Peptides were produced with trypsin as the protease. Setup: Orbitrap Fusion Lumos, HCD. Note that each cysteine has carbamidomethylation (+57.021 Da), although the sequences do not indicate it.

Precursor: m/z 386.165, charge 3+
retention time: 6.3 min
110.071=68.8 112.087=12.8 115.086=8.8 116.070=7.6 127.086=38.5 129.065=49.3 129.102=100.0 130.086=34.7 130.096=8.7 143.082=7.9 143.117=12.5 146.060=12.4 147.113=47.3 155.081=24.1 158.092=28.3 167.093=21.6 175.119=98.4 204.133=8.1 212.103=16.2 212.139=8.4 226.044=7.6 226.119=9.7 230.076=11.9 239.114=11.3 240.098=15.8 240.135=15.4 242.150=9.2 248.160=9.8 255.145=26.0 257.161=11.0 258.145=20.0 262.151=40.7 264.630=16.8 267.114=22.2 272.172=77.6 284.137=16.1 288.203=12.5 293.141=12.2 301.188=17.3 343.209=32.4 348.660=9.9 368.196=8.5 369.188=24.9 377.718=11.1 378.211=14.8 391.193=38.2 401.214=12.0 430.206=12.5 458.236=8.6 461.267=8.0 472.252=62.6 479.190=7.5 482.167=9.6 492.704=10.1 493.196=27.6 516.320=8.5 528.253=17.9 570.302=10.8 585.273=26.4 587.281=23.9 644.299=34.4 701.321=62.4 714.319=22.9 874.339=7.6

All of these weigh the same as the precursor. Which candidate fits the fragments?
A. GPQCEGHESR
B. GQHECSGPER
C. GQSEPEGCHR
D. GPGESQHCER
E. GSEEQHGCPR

A, which is GPQCEGHESR.

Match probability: 99%
Ions assigned: y1 at 175.119, y2 at 262.151, y3 at 391.193, y4 at 528.253, y4²⁺ at 264.630, y5 at 585.273, y5²⁺ at 293.141, y6 at 714.319, y7 at 874.339, b2 at 155.081, y1-NH3 at 158.092, y5-H2O²⁺ at 284.137, y6-H2O²⁺ at 348.660, y8-H2O²⁺ at 492.704, y8-NH3²⁺ at 493.196, a2 at 127.086, a3 at 255.145, immonium H at 110.071, immonium R-NH3 at 112.087